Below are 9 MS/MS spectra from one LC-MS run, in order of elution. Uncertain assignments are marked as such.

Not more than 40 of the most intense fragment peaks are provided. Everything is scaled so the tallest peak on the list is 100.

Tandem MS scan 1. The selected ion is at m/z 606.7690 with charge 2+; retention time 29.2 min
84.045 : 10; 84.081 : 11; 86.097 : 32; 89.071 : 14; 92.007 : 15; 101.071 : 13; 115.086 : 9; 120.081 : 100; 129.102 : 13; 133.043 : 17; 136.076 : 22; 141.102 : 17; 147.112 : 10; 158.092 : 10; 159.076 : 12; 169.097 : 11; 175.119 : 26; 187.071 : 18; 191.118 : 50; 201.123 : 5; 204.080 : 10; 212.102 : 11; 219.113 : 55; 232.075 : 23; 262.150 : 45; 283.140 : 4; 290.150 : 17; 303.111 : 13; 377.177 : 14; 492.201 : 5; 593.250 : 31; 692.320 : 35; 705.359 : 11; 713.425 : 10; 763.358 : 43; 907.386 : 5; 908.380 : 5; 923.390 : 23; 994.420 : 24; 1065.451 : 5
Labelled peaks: 175.12: y1 +R, 262.15: y2 +S, 377.18: y3 +D, 492.20: y4 +D, 593.25: y5 +T, 692.32: y6 +V, 763.36: y7 +A, 923.39: y8 +C[Carbamidomethyl], 994.42: y9 +A, 1065.45: y10 +A, 219.11: b2 +FA, 290.15: b3 +A, 158.09: y1-NH3, 191.12: a2, 201.12: VT internal, 204.08: AC[Carbamidomethyl]-CO internal, 232.08: AC[Carbamidomethyl] internal, 303.11: AAC[Carbamidomethyl] internal, 120.08: F immonium, 133.04: C(cam) immonium
Candidate: FAAC[Carbamidomethyl]AVTDDSR
How sure: near certain, 99%
Also possible: nothing close
Mass error: -0.5 ppm; Protein: CobW C-terminal domain-containing protein (PANT1444_LOCUS19898, A0A7S0NEY4); Organism: Phaeocystis antarctica; Residues the ladder does not order: none

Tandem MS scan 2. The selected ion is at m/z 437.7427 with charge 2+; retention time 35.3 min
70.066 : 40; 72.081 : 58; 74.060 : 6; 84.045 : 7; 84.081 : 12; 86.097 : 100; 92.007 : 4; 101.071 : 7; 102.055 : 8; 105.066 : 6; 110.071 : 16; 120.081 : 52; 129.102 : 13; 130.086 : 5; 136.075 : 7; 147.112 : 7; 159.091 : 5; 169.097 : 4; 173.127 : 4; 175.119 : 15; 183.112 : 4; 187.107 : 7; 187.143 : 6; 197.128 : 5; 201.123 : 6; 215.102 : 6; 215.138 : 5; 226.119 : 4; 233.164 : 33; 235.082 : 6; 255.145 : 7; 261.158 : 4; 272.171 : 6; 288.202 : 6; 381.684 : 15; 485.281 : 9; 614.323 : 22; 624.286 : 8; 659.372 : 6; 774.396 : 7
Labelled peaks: 175.12: y1 +R, 288.20: y2 +I, 659.37: y5 +EIE, 774.40: y6 +D, 215.10: b2 +VD, 187.11: a2, 72.08: V immonium, 84.05: E-H2O immonium, 86.10: L/I immonium, 102.06: E immonium
Candidate: VDEIEIR at M+1
How sure: toss-up, 40%
Also possible: nothing close

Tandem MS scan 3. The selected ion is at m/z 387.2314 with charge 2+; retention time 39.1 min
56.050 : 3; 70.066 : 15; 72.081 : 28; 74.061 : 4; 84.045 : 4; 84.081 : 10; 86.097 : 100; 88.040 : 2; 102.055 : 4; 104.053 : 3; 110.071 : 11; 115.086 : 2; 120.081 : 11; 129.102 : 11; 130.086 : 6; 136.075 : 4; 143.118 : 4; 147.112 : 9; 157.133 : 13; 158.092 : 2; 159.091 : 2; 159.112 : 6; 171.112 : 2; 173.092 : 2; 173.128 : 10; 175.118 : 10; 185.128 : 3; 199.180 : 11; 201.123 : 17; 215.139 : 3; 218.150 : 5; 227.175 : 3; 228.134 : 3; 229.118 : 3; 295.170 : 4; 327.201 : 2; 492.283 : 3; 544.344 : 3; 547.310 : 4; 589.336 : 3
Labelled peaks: none
Candidate: unidentified

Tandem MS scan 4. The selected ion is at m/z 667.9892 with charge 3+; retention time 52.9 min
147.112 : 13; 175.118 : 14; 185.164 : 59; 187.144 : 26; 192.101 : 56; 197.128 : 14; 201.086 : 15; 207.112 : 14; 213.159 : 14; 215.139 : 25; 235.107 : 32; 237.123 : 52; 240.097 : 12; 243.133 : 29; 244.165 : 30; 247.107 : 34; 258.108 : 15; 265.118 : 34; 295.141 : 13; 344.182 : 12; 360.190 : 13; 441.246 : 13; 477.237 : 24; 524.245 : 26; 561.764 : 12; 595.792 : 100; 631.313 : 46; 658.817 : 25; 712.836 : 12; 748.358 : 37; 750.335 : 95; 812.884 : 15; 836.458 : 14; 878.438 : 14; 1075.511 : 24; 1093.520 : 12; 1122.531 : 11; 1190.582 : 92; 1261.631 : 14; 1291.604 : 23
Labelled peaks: 524.25: y4, 750.34: y6 +PE, 878.44: y7 +K, 1093.52: y9 +SQ, 1190.58: y10 +P, 595.79: y10++, 1261.63: y11 +A, 631.31: y11++, 712.84: y12++ +Y, 748.36: y13++ +A, 812.88: y14++ +E, 265.12: b2 +YT, 1075.51: y9-H2O, 247.11: b2-H2O, 360.19: b3-H2O, 237.12: a2, 187.14: TI-CO internal, 197.13: TI-H2O internal, 201.09: EA internal, 207.11: AY-CO internal, 215.14: TI internal, 235.11: AY internal, 243.13: IE internal, 344.18: TIE internal, 441.25: PSQK internal, 477.24: IEAY internal
Candidate: YTIEAYAPSQKPEGERY
How sure: near certain, 99%
Also possible: nothing close
Mass error: -1.1 ppm; Protein: Multifunctional fusion protein (rbcS, G9FID9); Organism: Phaeocystis antarctica; Residues the ladder does not order: Y1-T2, S9-Q10, P12-E13, G14-Y17

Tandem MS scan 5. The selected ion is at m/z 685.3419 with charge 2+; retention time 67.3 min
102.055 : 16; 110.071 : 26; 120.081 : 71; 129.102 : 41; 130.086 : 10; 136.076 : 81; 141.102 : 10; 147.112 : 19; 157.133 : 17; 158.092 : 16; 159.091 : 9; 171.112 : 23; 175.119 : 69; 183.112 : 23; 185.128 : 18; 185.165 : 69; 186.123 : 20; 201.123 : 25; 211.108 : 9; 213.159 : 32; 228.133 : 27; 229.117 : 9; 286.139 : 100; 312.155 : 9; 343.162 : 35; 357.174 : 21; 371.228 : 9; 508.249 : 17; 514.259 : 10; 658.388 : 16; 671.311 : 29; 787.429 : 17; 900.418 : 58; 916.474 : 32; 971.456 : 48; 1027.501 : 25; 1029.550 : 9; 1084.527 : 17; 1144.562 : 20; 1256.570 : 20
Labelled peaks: 175.12: y1 +R, 508.25: y4 +FAD, 671.31: y5 +Y, 900.42: y7 +TQ, 971.46: y8 +A, 171.11: b2 +IG, 286.14: b3 +D, 158.09: y1-NH3, 157.13: LA-CO internal, 185.13: LA internal, 201.12: DL-CO internal, 229.12: DL internal, 357.17: GDLA internal, 120.08: F immonium, 136.08: Y immonium
Candidate: IGDLATQYFADR
How sure: near certain, 99%
Also possible: nothing close
Mass error: +1.4 ppm; Protein: T-complex protein 1 subunit eta (PANT1444_LOCUS7089, A0A7S0EGC6); Organism: Phaeocystis antarctica; Residues the ladder does not order: I1-G2, T6-Q7, F9-D11

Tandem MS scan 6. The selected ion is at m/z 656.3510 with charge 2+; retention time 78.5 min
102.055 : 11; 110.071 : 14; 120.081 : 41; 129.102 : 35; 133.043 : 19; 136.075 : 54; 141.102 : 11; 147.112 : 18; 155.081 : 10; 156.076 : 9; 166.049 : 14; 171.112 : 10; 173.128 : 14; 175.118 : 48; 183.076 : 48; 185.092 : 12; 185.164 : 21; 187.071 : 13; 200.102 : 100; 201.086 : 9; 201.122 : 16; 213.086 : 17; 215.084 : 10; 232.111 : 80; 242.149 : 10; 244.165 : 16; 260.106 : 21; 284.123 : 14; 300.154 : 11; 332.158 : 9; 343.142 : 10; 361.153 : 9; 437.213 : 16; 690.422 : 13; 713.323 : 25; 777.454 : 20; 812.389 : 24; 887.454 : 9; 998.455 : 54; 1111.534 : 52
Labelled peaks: 147.11: y1 +K, 244.17: y2 +P, 887.45: y8, 129.10: y1-H2O, 185.16: a2
Candidate: LVPDALSDWAPK
How sure: toss-up, 60%
Also possible: nothing close

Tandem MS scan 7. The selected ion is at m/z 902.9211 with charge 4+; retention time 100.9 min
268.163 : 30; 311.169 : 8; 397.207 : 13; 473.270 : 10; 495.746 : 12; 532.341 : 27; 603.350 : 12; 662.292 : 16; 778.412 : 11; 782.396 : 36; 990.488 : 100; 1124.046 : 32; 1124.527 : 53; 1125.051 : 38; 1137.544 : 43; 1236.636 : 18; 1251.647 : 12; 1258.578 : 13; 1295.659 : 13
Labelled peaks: 778.41: y6, 990.49: y8 +PD, 495.75: y8++, 1137.54: y9 +F, 1236.64: y10 +V, 1124.05: y20++, 662.29: b6, 268.16: PLG internal, 397.21: PLAD internal
Candidate: AC[Carbamidomethyl]PLGYGIDDAQTPLADDIEAGEVFPDM[Oxidation]DQK[Trimethyl]AK
How sure: long shot, 35%
Also possible: nothing close

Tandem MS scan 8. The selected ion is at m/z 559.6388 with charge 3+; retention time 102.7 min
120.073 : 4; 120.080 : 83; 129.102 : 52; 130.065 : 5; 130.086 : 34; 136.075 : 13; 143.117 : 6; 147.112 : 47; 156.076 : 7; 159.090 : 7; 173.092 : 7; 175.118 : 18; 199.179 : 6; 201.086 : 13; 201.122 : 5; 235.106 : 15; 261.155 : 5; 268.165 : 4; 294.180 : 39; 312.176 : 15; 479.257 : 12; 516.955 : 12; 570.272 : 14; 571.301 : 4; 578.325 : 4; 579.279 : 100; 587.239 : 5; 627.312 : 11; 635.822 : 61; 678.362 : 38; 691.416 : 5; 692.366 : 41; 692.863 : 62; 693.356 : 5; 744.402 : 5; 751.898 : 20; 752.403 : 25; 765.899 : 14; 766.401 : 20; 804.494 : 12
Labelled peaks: 147.11: y1 +K, 294.18: y2 +F, 587.24: b5, 579.28: b9++, 635.82: b10++ +L, 692.37: b11++ +I, 765.90: b12++ +F, 129.10: y1-H2O, 130.09: y1-NH3, 570.27: b9-H2O++, 627.31: b10-NH3++, 120.08: F immonium, 159.09: W immonium, 692.86: b11++ M+1, 766.40: b12++ M+1
Candidate: ERGEDK[Trimethyl]WVDLIFK
How sure: long shot, 35%
Also possible: nothing close

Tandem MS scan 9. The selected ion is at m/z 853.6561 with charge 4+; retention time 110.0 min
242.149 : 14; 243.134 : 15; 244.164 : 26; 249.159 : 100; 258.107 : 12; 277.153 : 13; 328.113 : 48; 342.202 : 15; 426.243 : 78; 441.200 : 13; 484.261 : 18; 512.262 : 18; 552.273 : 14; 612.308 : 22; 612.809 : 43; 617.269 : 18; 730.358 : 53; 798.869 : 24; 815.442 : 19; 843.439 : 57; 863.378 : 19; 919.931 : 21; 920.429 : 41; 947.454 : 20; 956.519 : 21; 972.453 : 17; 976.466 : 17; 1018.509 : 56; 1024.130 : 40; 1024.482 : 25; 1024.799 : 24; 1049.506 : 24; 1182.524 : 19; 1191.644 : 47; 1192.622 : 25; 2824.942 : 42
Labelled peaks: 612.31: y10++, 798.87: y13++ +EED, 863.38: y14++ +E, 919.93: y15++ +L, 976.47: y16++ +L, 277.15: b2 +YI, 552.27: b5 +FAG, 1018.51: b9, 249.16: a2, 328.11: DPD internal, 612.81: y10++ M+1, 920.43: y15++ M+1
Candidate: YIFAGHVTEYM[Oxidation]ELLEEEDPDRYQAQFAK at M+3
How sure: very likely, 90%
Also possible: nothing close
Protein: Large ribosomal subunit protein uL18 C-terminal eukaryotes domain-containing protein (PANT1444_LOCUS8845, A0A7S0EHJ8); Organism: Phaeocystis antarctica; Residues the ladder does not order: Y1-I2, F3-G5, H6-E9, Y10-E12, E16-D18, P19-K28

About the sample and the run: The sample was taken from Phaeocystis antarctica. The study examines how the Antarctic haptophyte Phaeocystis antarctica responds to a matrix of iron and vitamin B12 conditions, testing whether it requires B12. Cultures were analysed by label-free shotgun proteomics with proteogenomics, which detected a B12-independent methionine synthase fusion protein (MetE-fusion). The peptides result from digestion with trypsin. Note that the instrument was Q Exactive.